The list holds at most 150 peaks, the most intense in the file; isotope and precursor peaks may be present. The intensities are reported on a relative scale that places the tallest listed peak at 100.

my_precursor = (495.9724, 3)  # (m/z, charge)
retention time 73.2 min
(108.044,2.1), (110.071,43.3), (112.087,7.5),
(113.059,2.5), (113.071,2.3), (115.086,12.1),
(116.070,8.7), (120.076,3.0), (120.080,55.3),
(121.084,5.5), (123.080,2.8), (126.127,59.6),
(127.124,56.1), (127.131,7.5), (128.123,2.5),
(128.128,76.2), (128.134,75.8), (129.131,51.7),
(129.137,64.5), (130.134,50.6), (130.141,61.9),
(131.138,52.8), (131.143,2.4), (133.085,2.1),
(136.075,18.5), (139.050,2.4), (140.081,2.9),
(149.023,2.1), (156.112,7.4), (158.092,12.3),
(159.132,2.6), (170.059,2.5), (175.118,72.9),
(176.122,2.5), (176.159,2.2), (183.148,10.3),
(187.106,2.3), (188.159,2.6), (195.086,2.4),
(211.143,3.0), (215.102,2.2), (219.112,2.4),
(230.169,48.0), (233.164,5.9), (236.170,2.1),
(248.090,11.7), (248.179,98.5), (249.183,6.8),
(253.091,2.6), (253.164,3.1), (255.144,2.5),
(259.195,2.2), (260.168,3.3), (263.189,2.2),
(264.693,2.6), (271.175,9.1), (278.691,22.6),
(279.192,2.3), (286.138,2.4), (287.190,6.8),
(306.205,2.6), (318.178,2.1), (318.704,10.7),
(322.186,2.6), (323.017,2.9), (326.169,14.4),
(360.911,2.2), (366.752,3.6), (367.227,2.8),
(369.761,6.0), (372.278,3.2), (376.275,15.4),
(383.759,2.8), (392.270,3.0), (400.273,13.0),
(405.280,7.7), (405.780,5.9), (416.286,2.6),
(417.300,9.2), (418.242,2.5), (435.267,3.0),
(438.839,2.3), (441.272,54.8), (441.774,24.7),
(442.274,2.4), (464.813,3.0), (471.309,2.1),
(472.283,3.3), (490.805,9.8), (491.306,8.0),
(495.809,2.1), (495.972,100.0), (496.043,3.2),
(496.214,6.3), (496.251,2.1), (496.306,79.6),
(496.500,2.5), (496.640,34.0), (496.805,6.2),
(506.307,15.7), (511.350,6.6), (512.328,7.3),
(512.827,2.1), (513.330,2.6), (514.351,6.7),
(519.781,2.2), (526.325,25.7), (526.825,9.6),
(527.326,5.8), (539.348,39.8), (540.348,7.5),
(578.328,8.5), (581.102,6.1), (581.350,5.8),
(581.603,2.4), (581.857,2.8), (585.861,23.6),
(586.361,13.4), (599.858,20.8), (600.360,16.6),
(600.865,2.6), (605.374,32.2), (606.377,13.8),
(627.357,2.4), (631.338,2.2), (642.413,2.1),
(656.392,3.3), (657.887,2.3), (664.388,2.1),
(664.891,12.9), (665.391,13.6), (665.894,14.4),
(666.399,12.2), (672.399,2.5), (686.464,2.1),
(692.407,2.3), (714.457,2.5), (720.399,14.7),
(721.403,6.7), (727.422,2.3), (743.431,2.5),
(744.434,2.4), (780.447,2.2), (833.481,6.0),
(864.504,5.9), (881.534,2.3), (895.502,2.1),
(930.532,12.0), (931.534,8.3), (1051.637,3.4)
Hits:
* [TMT6plex]-GLRPLDVAFLR, 99%
Elemental formula: C66[13C]4H117N18[15N]O16
Mass error: -5.1 ppm
Precursor neutral mass: 1484.895 Da
Order not shown by the fragments: none
Marked peaks:
175.118,y1 +R
435.267,y3 +FL
506.307,y4 +A
605.374,y5 +V
720.399,y6 +D
833.481,y7 +L
930.532,y8 +P
287.190,b1 +[TMT6plex]-G
400.273,b2 +L
278.691,b3^2 +R
383.759,b5^2 +PL
881.534,b6 +D
441.272,b6^2
490.805,b7^2 +V
1051.637,b8 +A
526.325,b8^2
599.858,b9^2 +F
656.392,b10^2 +L
158.092,y1-17
271.175,y2-17
418.242,y3-17
539.348,b3-17
318.704,b4-17^2
864.504,b6-17
259.195,a1
372.278,a2
495.972,parent^3
183.148,int(PL-28)
187.106,int(DV-28)
211.143,int(PL)
215.102,int(DV)
219.112,int(AF)
286.138,int(DVA)
318.178,int(VAF)
326.169,int(PLD)
112.087,immonium R-17
120.080,immonium F
230.169,whole tag
126.127,reporter ion
127.124,reporter ion
127.131,reporter ion
128.123,reporter ion
128.128,reporter ion
128.134,reporter ion
129.131,reporter ion
129.137,reporter ion
130.134,reporter ion
130.141,reporter ion
131.138,reporter ion
131.143,reporter ion
121.084,immonium F 13C
176.122,y1 13C
279.192,b3^2 13C
441.774,b6^2 13C
442.274,b6^2 13C2
491.306,b7^2 13C
526.825,b8^2 13C
527.326,b8^2 13C2
540.348,b3-17 13C
600.360,b9^2 13C
600.865,b9^2 13C2
606.377,y5 13C
721.403,y6 13C
931.534,y8 13C

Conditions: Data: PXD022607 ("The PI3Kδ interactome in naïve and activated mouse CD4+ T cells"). Species of origin: Mus musculus. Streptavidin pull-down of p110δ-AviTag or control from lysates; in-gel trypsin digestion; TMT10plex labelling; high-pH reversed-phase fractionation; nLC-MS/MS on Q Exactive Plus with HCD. Sample details: material: CD4+ T cell blasts; extract: streptavidin affinity purification; mixed: p110δ-AviTag vs control pull-down, unstimulated vs TCR-stimulated. The sample was digested using trypsin. Instrument: Q Exactive Plus (fragmentation by HCD).